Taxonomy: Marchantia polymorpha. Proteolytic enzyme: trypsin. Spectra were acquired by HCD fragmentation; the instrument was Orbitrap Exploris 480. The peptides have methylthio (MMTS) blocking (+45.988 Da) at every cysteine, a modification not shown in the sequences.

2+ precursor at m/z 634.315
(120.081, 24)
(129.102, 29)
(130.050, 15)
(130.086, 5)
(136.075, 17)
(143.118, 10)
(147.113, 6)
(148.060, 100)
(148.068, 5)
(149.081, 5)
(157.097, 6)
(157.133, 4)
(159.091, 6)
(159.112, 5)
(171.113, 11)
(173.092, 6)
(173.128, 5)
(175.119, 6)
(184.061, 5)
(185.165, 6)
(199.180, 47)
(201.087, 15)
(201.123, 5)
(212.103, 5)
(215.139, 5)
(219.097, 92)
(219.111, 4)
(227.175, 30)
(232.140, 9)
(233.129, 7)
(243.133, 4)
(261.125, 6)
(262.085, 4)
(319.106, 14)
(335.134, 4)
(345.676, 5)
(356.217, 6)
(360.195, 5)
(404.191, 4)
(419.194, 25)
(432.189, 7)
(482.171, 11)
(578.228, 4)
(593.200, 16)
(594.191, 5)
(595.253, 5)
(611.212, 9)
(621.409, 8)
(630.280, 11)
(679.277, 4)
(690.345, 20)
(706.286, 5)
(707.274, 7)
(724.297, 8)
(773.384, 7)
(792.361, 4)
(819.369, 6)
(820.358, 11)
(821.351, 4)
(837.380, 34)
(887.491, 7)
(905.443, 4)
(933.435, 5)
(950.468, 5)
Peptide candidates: {"LLEYGNM[+15.9949]LVAE": 0.99}
Molecular formula: C56H90N12O19S; Calculated mass: 1266.6166 Da; Intensity explained: 64%; Bonds covered: 7 of 10; Peptide ends: one end was not made by the enzyme
Interpreted peaks: y1 148.060, y2 219.097, a2 199.180, b7 837.380, b2 227.175, b6 690.345, imm. Y 136.075, y1-H2O 130.050, y2-H2O 201.087, GNM[+15.9949] internal 319.106, YGNM[+15.9949] internal 482.171, VA internal 171.113, b7-NH3 820.358, VA-CO internal 143.118, b7-CH4SO 773.384, M[+15.9949]L-CO internal 233.129, GNM[+15.9949]L internal 432.189, b7-H2O 819.369, b3 356.217, M[+15.9949]L internal 261.125, b8 950.468, b8-NH3 933.435, M[+15.9949]LV internal 360.195, LE-CO internal 215.139, NM[+15.9949] internal 262.085, LE internal 243.133, YGN internal 335.134